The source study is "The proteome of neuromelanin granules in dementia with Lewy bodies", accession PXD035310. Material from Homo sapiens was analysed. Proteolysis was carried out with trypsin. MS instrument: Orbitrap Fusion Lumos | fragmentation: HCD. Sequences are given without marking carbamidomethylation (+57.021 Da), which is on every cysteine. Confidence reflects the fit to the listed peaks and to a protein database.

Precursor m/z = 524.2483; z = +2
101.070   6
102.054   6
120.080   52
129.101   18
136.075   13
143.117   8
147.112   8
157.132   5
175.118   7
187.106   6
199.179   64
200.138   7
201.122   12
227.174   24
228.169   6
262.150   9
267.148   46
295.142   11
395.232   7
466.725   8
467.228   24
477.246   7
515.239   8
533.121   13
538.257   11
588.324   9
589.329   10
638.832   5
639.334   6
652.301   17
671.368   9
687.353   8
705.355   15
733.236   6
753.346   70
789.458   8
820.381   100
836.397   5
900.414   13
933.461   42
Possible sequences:
1. FFTNFESR (confidence 0.99)
Theoretical neutral mass: 1046.4821 Da
Mass error: -0.1 ppm
Cleavages seen: 6 of 7
Source protein: Pyridoxine-5'-phosphate oxidase (PNPO, Q9NVS9)
Observed mass: 1046.482 Da
Explained peaks: 753.35 is y6 | 120.08 is imm. F | 267.15 is a2 | 652.30 is y5 | 900.41 is y7 | 538.26 is y4 | 295.14 is b2 | 262.15 is y2 | 515.24 is p-18^2 | 175.12 is y1 | 102.05 is imm. E
Another precursor seems to contribute: ILDDICVAK (2+), giving 147.11 is y1 | 227.17 is b2 | 477.25 is y4 | 705.36 is y6 | 820.38 is y7 | 933.46 is y8